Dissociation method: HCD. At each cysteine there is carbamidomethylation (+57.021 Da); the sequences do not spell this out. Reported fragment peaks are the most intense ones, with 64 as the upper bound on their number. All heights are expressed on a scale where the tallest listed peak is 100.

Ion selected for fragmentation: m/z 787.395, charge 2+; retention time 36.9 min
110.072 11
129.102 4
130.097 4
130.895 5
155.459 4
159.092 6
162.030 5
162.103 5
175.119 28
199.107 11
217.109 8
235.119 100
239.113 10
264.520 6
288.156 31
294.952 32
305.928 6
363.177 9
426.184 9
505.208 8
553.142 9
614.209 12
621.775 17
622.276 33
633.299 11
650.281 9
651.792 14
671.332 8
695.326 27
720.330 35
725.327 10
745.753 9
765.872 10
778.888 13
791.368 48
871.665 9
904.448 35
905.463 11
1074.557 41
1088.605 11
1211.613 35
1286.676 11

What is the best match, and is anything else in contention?
PHQHGLLASGGGTADR [99%]

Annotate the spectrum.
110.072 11 immonium H
129.102 4 n/a
130.097 4 n/a
130.895 5 n/a
155.459 4 n/a
159.092 6 n/a
162.030 5 n/a
162.103 5 n/a
175.119 28 y_1
199.107 11 n/a
217.109 8 b_2-H2O
235.119 100 b_2
239.113 10 n/a
264.520 6 n/a
288.156 31 n/a
294.952 32 n/a
305.928 6 n/a
363.177 9 b_3
426.184 9 n/a
505.208 8 n/a
553.142 9 n/a
614.209 12 n/a
621.775 17 n/a
622.276 33 n/a
633.299 11 y_7
650.281 9 n/a
651.792 14 n/a
671.332 8 n/a
695.326 27 n/a
720.330 35 y_8
725.327 10 n/a
745.753 9 n/a
765.872 10 n/a
778.888 13 prec-NH3^2
791.368 48 y_9
871.665 9 n/a
904.448 35 y_10
905.463 11 n/a
1074.557 41 y_12
1088.605 11 n/a
1211.613 35 y_13
1286.676 11 n/a

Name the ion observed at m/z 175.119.
m/z 175.119 represents y_1, namely the last residue (R), charge 1+.

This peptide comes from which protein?
Fizzy-related protein homolog (FZR1, Q9UM11), residues 365 to 380.